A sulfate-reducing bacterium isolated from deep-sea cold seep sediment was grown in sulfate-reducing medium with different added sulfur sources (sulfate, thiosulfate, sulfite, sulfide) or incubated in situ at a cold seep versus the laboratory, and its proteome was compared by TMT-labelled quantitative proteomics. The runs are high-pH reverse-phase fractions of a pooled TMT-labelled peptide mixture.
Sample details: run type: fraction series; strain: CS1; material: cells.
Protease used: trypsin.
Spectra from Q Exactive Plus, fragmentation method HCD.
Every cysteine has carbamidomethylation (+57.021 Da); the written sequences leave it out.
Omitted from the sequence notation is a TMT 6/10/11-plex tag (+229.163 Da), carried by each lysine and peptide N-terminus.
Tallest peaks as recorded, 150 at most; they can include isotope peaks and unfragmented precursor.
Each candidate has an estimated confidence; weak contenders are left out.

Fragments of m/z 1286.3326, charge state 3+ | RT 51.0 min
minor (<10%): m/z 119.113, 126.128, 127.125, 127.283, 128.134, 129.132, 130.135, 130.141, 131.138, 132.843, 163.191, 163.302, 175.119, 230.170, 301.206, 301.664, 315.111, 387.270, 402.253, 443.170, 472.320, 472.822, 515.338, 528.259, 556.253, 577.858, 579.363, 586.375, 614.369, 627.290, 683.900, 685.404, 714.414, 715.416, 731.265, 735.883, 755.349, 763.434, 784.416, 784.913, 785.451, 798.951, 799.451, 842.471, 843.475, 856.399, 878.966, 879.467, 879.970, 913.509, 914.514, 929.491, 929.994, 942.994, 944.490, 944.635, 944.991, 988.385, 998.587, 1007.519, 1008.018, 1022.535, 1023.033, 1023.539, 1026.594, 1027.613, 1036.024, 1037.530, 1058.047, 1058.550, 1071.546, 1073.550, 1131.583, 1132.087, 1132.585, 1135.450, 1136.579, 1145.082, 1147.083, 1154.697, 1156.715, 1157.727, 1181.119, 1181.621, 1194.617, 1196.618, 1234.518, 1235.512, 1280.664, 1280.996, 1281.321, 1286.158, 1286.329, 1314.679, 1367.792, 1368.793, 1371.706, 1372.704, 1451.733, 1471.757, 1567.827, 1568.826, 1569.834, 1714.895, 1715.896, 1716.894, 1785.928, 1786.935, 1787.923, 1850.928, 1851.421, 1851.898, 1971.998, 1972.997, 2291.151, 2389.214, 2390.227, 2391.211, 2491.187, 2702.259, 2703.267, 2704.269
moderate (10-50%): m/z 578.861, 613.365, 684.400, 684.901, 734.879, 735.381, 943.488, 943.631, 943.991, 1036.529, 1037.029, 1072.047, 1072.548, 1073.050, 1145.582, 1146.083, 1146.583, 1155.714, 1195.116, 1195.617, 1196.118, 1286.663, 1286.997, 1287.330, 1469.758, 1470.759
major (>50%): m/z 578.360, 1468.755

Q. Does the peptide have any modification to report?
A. The answer is no.

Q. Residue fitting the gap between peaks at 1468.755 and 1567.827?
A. They sit 99.072 apart, and that matches valine (V) (residue mass 99.068).

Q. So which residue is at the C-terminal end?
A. It is arginine (R).

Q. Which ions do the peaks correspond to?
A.
tag reporter	126.13
tag reporter	127.13
tag reporter	128.13
tag reporter	129.13
tag reporter	130.14
tag reporter	130.14
tag reporter	131.14
y1	175.12
intact tag	230.17
b1	301.21
int PGC	315.11
y3	387.27
b2	402.25
int PGCQ	443.17
b5^2+	472.32
b5^2+ M+1	472.82
b3	515.34
int PGCQL	556.25
b7^2+	578.36
b7^2+ M+1	578.86
b7^2+ M+2	579.36
b4	586.38
y5	613.37
y5 M+1	614.37
int PGCQLA	627.29
b9^2+	684.40
b9^2+ M+1	684.90
b9^2+ M+2	685.40
y6	714.41
y6 M+1	715.42
y14^2+	734.88
y14^2+ M+1	735.38
y14^2+ M+2	735.88
b11^2+	763.43
y15^2+	784.42
y15^2+ M+1	784.91
y7	785.45
b12^2+	798.95
b12^2+ M+1	799.45
y8	842.47
y8 M+1	843.48
b13^2+	878.97
b13^2+ M+1	879.47
b13^2+ M+2	879.97
y9	913.51
y9 M+1	914.51
b14^2+	943.49
b5	943.63
b14^2+ M+1	943.99
b14^2+ M+2	944.49
b5 M+1	944.64
b14^2+ M+3	944.99
y10	1026.59
b15^2+	1036.53
b15^2+ M+1	1037.03
b15^2+ M+2	1037.53
b16^2+	1072.05
b16^2+ M+1	1072.55
b16^2+ M+2	1073.05
b16^2+ M+3	1073.55
b17-H2O^2+	1136.58
b17^2+	1145.58
b17^2+ M+1	1146.08
b17^2+ M+2	1146.58
b17^2+ M+3	1147.08
b7	1155.71
b7 M+1	1156.72
b7 M+2	1157.73
b18^2+	1195.12
b18^2+ M+1	1195.62
b18^2+ M+2	1196.12
b18^2+ M+3	1196.62
precursor^3+	1286.33
precursor^3+ M+1	1286.66
precursor^3+ M+2	1287.00
precursor^3+ M+3	1287.33
y12	1314.68
b9	1367.79
b9 M+1	1368.79
y13	1371.71
y13 M+1	1372.70
y14-NH3	1451.73
y14	1468.76
y14 M+1	1469.76
y14 M+2	1470.76
y14 M+3	1471.76
y15	1567.83
y15 M+1	1568.83
y15 M+2	1569.83
y16	1714.90
y16 M+1	1715.90
y16 M+2	1716.89
y17	1785.93
y17 M+1	1786.94
y18	1972.00
y18 M+1	1973.00
b18	2389.21
b18 M+1	2390.23
b18 M+2	2391.21
y25	2702.26
y25 M+1	2703.27
y25 M+2	2704.27

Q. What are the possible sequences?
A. ATLAKPDPDTGACEWAFVPGCQLAGATPELVR, high, 99%